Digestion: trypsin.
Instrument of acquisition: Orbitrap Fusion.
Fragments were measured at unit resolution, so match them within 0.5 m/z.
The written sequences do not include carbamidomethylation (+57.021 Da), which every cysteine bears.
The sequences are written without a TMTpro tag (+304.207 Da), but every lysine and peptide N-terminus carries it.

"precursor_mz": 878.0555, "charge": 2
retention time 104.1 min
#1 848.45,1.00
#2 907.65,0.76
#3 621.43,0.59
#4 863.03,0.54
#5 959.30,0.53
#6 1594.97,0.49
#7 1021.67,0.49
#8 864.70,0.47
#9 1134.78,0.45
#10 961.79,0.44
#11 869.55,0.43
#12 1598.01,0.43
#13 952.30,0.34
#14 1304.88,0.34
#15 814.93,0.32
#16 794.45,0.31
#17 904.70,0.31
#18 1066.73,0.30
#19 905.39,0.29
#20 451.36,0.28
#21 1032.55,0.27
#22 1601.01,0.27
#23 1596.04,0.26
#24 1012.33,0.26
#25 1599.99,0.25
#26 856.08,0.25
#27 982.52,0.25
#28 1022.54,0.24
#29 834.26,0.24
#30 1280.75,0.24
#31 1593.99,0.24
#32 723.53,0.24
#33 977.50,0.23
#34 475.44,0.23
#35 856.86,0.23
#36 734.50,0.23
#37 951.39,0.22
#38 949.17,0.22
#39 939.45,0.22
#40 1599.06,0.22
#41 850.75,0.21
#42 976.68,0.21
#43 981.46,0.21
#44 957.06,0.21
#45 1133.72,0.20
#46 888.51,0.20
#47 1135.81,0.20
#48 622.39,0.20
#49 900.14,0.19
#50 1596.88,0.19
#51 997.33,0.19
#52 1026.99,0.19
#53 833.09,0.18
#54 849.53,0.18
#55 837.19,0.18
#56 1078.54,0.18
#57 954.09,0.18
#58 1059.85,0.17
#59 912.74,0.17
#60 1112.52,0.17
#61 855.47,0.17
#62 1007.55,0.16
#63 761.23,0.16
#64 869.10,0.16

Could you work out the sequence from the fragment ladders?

The precursor, m/z 878.0555 with charge state 2+, has neutral mass 1754.096 Da.

Start at 19.018 (water plus a proton) and follow the y series from the C-terminus:
y1 451.36: +432.34 = K(+304.21)
y3 621.43: +170.07 = possibly A + V, or G + L/I
y4 734.50: +113.07 = L/I
y5 848.45: +113.95 = N
y6 961.79: +113.34 = L/I
y8 1133.72: +171.93 = possibly A + T, or D + G
y9 1280.75: +147.03 = F
From the last y ion to the intact peptide (MH+): 474.35 = possibly A + V, or G + L/I, after taking off the terminal +304.21

In the b series, reading runs from the N-terminus and begins at a proton (1.007):
b2 475.44: +474.43 = possibly A + V, or G + L/I, after taking off the terminal +304.21
b4 723.53: +248.09 = possibly F + T, or M(+15.99) + T
b5 794.45: +70.92 = A
b6 907.65: +113.20 = L/I
b7 1021.67: +114.02 = N
b8 1134.78: +113.11 = L/I
b10 1304.88: +170.10 = possibly A + V, or G + L/I
From the last b ion to the whole peptide (MH+ - H2O): 432.21 = K(+304.21)

Joining the ladders at b 723.53 and y 1133.72: 101.14 = T

So far the sequence reads [474.43]FTALNL[170.10]K, with masses in place of the unread parts. Leu and Ile weigh the same, so both are written L.

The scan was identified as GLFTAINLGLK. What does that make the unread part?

474.43: (tmtpro)-GL, 474.313 by calculation
170.10: GL, 170.106 by calculation
Whole peptide: calculated 1754.095 Da, measured 1754.096.

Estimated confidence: 0.99
Peak identities: 451.36 is y1; 621.43 is y3; 734.50 is y4; 848.45 is y5; 961.79 is y6; 1133.72 is y8; 1280.75 is y9; 475.44 is b2; 723.53 is b4; 794.45 is b5; 907.65 is b6; 1021.67 is b7; 1134.78 is b8; 1304.88 is b10; 869.10 is p-H2O 2+; 849.53 is y5 isotope; 1022.54 is b7 isotope; 1135.81 is b8 isotope